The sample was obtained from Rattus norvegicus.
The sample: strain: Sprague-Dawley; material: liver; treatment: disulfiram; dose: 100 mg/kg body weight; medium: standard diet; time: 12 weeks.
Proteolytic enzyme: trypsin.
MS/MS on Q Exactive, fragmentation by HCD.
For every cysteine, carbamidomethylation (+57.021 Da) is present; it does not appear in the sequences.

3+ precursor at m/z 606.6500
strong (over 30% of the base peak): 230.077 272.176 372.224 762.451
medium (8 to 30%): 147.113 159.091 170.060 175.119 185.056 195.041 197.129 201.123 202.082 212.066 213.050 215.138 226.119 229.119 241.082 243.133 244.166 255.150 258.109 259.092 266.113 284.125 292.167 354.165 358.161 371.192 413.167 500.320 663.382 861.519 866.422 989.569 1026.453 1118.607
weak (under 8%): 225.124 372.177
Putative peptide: DNVEELEQVVYKPQK
ID confidence: 99%
Other candidates: none in contention
Mods: none
Elemental formula: C80H128N20O28
Explained intensity: 67%
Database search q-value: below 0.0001
Ions assigned: 147.113 = y1; 372.224 = y3; 500.320 = y4; 663.382 = y5; 762.451 = y6; 861.519 = y7; 989.569 = y8; 230.077 = b2; 212.066 = b2-H2O; 213.050 = b2-NH3; 202.082 = a2; 201.123 = int VE-CO; 215.138 = int EL-CO; 225.124 = int EL-H2O; 226.119 = int PQ; 229.119 = int VE; 241.082 = int EE-H2O; 243.133 = int EL; 258.109 = int EQ; 259.092 = int EE; 292.167 = int YK; 354.165 = int EEL-H2O; 358.161 = int VEE; 371.192 = int LEQ; 372.177 = int EEL